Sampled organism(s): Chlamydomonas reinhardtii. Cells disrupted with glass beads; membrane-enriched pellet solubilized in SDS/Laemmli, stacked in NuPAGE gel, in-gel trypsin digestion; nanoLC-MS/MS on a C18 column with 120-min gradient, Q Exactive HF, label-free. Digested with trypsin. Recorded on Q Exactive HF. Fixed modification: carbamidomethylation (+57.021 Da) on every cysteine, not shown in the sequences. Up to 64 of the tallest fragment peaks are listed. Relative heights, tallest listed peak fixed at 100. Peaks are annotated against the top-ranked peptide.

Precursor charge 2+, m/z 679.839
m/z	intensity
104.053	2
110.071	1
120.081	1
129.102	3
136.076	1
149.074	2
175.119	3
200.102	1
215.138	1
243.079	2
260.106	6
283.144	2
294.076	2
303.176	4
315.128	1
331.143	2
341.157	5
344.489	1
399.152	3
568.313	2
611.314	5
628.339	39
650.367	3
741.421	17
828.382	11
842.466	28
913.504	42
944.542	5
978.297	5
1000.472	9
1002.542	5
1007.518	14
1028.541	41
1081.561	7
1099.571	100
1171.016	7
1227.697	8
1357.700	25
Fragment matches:
y1 175.119
y2 303.176
y5 628.339
y6 741.421
y7 842.466
y8 913.504
y9 1028.541
y10 1099.571
b2 260.106
b3 331.143
b8 828.382
y5-NH3 611.314
y10-H2O 1081.561
b2-NH3 243.079
int QA 200.102
int TL 215.138
int QAD 315.128
imm. M 104.053
Matches:
* MQADATLPVEQR 99%
Modified residues: none | Elemental formula: C56H95N17O20S | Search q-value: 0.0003 | Source protein: Mitochondrial substrate carrier protein (CHLRE_16g672650v5, A0A2K3CVN0) | Organism: Chlamydomonas reinhardtii